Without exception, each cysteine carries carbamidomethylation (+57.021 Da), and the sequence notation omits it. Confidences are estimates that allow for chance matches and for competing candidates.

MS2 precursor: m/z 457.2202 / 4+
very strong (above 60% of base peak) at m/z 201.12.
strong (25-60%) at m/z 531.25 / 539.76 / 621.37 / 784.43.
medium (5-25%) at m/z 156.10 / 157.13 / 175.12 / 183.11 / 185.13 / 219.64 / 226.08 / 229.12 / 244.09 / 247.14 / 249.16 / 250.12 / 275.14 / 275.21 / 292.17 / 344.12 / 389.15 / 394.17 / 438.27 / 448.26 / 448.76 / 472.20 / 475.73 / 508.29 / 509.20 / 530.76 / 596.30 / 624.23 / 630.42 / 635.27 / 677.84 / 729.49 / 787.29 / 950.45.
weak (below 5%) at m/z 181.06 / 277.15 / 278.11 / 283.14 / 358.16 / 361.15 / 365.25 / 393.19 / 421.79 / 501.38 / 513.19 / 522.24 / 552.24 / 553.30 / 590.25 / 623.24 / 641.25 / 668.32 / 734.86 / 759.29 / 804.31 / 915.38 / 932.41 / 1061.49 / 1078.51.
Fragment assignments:
275.21: y2
438.27: y3
219.64: y3^2
553.30: y4
277.15: y4^2
668.32: y5
950.45: y8
475.73: y8^2
1078.51: y9
539.76: y9^2
596.30: y10^2
677.84: y11^2
734.86: y12^2
229.12: b2
358.16: b3
472.20: b4
635.27: b5
1061.49: y9-NH3
530.76: y9-H2O^2
531.25: y9-NH3^2
201.12: a2
226.08: internal QD[Dehydrated]
244.09: internal EN
250.12: internal NY-CO
278.11: internal NY
283.14: internal D[Dehydrated]GK
292.17: internal YK
Peptide: DIENYIQD[Dehydrated]GKDDYKK [85%]
Protein: DNA repair protein RAD50 (RAD50, Q92878) | Organism: Homo sapiens | Observed mass: 1824.852 Da | Order not shown by the fragments: D1-I2, D8-K10

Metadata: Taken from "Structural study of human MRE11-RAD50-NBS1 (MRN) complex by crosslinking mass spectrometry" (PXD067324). Taxon: Homo sapiens. The sample: material: purified recombinant MRN complex with ATM and DNA; strain: Expi293F (expression host); treatment: BS3 crosslinking with 80 bp dsDNA, ATP and ATM; extract: in-gel trypsin digest. Digestion protease: trypsin. MS/MS acquired on Orbitrap Exploris 480. The peak lists were processed by MaxQuant, which moves fragments of known charge to their 1+ m/z.